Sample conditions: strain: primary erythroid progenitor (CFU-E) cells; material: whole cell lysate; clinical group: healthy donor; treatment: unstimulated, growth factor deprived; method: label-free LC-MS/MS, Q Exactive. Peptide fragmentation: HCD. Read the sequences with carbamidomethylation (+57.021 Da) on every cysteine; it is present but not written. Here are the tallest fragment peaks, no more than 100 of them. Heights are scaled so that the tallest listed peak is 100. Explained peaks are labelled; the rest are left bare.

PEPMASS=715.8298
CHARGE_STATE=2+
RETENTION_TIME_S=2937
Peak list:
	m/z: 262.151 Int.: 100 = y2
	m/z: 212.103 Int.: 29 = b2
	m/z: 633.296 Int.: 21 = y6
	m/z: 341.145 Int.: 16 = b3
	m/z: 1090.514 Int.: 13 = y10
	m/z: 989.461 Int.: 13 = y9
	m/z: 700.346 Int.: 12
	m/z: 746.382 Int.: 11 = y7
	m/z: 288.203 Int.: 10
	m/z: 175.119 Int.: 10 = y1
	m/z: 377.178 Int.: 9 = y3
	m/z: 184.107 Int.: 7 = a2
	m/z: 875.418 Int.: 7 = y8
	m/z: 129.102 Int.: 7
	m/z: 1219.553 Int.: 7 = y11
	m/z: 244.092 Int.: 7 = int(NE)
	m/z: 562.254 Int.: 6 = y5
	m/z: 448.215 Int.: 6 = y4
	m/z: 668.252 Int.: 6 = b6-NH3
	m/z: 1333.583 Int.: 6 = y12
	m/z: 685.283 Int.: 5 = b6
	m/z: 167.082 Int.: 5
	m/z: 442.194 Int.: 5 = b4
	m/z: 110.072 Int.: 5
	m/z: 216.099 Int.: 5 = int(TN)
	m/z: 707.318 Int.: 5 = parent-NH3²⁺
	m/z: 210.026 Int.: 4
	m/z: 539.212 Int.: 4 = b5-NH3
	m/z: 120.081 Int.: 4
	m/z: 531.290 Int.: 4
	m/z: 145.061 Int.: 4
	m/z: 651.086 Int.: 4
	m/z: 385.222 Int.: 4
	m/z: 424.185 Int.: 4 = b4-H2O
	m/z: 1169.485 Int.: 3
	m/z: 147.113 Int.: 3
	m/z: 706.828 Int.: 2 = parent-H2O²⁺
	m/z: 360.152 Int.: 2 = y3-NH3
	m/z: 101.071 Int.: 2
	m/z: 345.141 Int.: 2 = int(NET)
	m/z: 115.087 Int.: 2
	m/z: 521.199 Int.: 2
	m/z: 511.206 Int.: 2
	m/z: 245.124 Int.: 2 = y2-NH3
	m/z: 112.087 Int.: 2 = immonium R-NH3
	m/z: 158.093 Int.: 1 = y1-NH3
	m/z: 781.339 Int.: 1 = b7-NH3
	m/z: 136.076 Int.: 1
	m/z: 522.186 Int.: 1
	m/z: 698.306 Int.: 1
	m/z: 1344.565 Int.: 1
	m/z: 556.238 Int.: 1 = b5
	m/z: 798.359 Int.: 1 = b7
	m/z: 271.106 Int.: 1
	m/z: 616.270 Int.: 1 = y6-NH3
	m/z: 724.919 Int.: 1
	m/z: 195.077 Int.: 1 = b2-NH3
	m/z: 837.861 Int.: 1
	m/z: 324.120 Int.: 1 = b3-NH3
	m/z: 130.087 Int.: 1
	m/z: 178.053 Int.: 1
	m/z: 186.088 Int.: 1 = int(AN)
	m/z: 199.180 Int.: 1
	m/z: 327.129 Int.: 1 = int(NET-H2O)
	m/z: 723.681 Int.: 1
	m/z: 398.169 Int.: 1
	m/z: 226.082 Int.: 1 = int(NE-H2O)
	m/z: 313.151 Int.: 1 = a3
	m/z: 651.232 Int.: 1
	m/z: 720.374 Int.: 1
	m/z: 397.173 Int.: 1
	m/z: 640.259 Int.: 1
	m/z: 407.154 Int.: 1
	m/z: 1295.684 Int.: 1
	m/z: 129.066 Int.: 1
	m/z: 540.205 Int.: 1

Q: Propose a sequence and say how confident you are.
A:
1) PNETNEIANAN[Deamidated]SR (confidence 99%)

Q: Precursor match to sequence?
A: Error in ppm: +1.2 (calculated m/z 715.8290).